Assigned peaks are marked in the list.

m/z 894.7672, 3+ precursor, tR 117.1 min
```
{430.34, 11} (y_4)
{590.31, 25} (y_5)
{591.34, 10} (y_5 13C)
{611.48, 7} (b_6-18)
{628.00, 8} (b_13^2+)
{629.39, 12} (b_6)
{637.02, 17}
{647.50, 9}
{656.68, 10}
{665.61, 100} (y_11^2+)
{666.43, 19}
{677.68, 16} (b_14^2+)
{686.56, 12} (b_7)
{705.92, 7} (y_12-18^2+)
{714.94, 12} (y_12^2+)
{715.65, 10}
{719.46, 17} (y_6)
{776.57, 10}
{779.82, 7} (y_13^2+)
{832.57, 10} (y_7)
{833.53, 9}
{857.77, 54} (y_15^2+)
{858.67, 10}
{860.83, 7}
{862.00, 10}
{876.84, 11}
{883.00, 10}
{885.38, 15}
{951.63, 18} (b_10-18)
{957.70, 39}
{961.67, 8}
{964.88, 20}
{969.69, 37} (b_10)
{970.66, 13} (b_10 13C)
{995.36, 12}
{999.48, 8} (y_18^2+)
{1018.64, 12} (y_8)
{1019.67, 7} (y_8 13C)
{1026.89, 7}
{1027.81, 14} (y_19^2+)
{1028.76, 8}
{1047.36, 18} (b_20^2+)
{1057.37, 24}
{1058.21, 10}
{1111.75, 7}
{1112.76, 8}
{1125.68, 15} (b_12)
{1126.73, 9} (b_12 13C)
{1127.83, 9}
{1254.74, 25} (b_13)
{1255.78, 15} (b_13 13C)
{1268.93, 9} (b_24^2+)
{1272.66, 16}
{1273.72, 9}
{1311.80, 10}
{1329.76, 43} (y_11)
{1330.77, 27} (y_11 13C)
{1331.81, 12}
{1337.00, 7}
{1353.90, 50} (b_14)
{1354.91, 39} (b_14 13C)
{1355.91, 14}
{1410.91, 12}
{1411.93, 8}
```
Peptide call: LEGDLTGPSVGVEVPDVE[Carbamidomethyl]LEC[Carbamidomethyl]PDAK (45%); else LEGDLTGPSVGVEVPD[Carbamidomethyl]VELEC[Carbamidomethyl]PDAK (20%); else LEGDLTGPSVGVEVPDVELE[Carbamidomethyl]C[Carbamidomethyl]PDAK (5%)
Same sequence; the site is what is uncertain.
Observed mass: 2681.280 Da

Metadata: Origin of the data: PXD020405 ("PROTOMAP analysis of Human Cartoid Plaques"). Species of origin: Homo sapiens. Conditions of this sample: material: carotid atherosclerotic plaque tissue; clinical group: carotid atherosclerosis; method: SDS-PAGE in-gel tryptic digest, label-free LC-MS/MS; fraction: gel band 1. Digestion of the proteins employed trypsin. Fragmentation used: CID. Expect fragment mass errors of up to 0.5 m/z.